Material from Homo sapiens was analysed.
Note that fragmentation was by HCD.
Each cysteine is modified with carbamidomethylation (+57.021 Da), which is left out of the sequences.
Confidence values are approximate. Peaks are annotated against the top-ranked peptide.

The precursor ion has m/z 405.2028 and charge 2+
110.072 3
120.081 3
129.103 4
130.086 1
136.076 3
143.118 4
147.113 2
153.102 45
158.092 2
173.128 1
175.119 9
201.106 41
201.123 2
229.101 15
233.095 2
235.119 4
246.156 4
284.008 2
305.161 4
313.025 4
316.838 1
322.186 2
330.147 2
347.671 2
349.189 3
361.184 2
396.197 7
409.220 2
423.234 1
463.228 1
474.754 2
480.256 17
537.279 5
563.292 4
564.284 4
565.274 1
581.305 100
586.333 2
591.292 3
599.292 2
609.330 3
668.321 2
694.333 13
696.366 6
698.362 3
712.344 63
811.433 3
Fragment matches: 175.119 (y1 +R), 322.186 (y2 +F), 423.234 (y3 +T), 480.256 (y4 +G), 581.305 (y5 +T), 712.344 (y6 +M), 229.101 (b2 +PM), 330.147 (b3 +T), 158.092 (y1-NH3), 305.161 (y2-NH3), 463.228 (y4-NH3), 563.292 (y5-H2O), 564.284 (y5-NH3), 694.333 (y6-H2O), 347.671 (y6-H2O++), 201.106 (a2), 396.197 (parent-H2O++), 233.095 (int MT), 120.081 (F immonium)
Putative IDs:
* PMTGTFR	99%
Modified residues: none
Formula: C35H56N10O10S
Backbone bonds with an ion: 6 of 6
Protein: General transcription factor IIE subunit 1 (GTF2E1, P29083)
Protein positions: 147-153
Precursor neutral mass: 808.391 Da
Residues the ladder does not order: none